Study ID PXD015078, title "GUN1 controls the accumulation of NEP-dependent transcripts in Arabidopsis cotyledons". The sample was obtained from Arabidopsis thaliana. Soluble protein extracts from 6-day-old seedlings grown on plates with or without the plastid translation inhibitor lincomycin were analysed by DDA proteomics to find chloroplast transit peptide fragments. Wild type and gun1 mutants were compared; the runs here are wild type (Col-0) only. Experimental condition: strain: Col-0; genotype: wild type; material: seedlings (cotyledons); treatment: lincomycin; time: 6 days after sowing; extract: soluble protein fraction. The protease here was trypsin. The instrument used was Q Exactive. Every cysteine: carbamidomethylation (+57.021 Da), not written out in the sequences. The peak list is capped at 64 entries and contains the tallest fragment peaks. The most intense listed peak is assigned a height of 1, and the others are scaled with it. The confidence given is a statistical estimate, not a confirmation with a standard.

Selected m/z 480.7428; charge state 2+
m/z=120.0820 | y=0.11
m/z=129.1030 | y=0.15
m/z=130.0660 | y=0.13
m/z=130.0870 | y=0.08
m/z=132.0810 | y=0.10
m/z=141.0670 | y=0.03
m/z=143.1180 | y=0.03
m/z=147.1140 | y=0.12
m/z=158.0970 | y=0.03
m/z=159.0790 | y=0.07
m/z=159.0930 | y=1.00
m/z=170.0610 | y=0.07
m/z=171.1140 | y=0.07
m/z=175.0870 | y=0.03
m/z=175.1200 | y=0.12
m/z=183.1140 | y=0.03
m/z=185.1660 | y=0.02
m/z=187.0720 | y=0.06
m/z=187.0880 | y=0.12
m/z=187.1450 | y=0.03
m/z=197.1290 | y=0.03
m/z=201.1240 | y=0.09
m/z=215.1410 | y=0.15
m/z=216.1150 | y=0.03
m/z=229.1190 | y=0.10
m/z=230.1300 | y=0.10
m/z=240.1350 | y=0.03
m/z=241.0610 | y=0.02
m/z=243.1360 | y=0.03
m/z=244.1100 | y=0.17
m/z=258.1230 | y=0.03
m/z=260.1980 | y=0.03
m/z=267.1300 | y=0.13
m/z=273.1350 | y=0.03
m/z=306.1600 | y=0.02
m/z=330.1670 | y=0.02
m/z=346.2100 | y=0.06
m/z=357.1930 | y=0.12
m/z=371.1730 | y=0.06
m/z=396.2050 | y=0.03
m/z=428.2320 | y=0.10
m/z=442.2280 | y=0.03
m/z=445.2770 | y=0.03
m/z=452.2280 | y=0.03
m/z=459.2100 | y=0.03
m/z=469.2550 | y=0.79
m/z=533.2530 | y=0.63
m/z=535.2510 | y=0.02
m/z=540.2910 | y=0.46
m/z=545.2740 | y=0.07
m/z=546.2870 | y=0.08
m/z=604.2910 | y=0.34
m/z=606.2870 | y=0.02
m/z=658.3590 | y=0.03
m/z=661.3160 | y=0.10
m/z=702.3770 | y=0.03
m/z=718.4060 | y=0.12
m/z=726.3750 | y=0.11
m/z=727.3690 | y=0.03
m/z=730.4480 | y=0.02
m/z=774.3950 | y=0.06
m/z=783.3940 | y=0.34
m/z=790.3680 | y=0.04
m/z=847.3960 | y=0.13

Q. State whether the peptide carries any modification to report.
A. Yes, as follows: oxidation on M7.

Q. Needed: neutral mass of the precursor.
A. Applying (m/z − 1.00728) × 2 yields 959.471 Da.

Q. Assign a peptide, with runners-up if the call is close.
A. LGWAPNM[+15.9949]R, 0.99

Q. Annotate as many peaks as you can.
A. 175.1200 y(1); 533.2530 y(4); 267.1300 y(4)²⁺; 604.2910 y(5); 790.3680 y(6); 847.3960 y(7); 171.1140 b(2); 357.1930 b(3); 428.2320 b(4); 469.2550 y(4)-CH4SO; 540.2910 y(5)-CH4SO; 726.3750 y(6)-CH4SO; 783.3940 y(7)-CH4SO; 143.1180 a(2); 159.0930 imm W

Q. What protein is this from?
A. GDP-mannose 3,5-epimerase (At5g28840, Q93VR3), residues 317 to 324.